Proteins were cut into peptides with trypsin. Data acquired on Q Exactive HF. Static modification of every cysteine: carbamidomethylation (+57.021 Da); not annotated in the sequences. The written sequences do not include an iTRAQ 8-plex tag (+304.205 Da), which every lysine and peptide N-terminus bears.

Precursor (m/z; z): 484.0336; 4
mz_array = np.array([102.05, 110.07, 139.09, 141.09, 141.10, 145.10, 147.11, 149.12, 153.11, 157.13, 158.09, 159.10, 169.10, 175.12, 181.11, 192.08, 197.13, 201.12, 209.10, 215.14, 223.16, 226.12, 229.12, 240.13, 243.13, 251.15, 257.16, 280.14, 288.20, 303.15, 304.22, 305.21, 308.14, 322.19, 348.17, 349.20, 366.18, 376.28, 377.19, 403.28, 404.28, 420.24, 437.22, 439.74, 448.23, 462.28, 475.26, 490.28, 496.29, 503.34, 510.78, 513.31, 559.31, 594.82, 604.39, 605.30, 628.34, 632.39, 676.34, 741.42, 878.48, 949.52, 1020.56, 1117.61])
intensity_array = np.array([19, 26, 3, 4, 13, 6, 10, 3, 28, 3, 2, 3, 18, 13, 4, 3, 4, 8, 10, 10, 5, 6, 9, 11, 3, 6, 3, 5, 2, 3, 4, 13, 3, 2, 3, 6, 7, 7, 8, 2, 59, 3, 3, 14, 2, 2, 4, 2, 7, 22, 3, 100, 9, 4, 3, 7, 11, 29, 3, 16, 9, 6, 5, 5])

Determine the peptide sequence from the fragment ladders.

The precursor appears at m/z 484.0336 with charge 4+; its neutral mass is 1932.105 Da.

The y ladder begins at 19.018 (water plus a proton) and is read from the C-terminus:
y1 175.12: +156.10 = R
y2 288.20: +113.08 = L/I
y4 513.31: +225.11 = possibly P + Q
y5 628.34: +115.03 = D
y6 741.42: +113.08 = L/I
y7 878.48: +137.06 = H
y8 949.52: +71.04 = A
y9 1020.56: +71.04 = A
y10 1117.61: +97.05 = P
From the last y ion up to MH+: 815.50 = an unassigned stretch

b series, N-terminal end first, starting from the mass of a proton (1.007):
b1 404.28: +403.27 = V with the terminal +304.21
b2 503.34: +99.06 = V
b3 632.39: +129.05 = E

Across the two ladders, b 632.39 to the complement of y 1117.61: 184.12 = possibly A + L/I

Reading, N- to C-terminus: VVE<184.12>PAAHLD<225.11>LR (unresolved stretches are given as masses). I and L are not distinguished.

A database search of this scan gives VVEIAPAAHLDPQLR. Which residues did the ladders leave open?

184.12 Da is IA, whose residues add up to 184.121.
225.11 Da is PQ, whose residues add up to 225.111.
Calculated mass 1932.110 Da; observed 1932.105 Da.

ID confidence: 99%
Fragment ions: 102.05 E immonium | 110.07 H immonium | 158.09 y(1)-17 | 169.10 internal AP | 175.12 y(1) | 181.11 internal AH-28 | 201.12 internal VE-28 | 209.10 internal AH | 215.14 internal EI-28 | 223.16 internal HL-28 | 226.12 internal PQ | 229.12 internal VE | 240.13 internal APA | 243.13 internal EI | 251.15 internal HL | 257.16 y(4)^2 | 280.14 internal AAH | 288.20 y(2) | 322.19 internal AHL | 366.18 internal HLD | 376.28 a(1) | 377.19 internal PAAH | 404.28 b(1) | 437.22 internal AHLD | 439.74 y(7)^2 | 475.26 y(8)^2 | 490.28 internal PAAHL | 496.29 y(4)-17 | 503.34 b(2) | 510.78 y(9)^2 | 513.31 y(4) | 559.31 y(10)^2 | 604.39 a(3) | 605.30 internal PAAHLD | 628.34 y(5) | 632.39 b(3) | 741.42 y(6) | 878.48 y(7) | 949.52 y(8) | 1020.56 y(9) | 1117.61 y(10)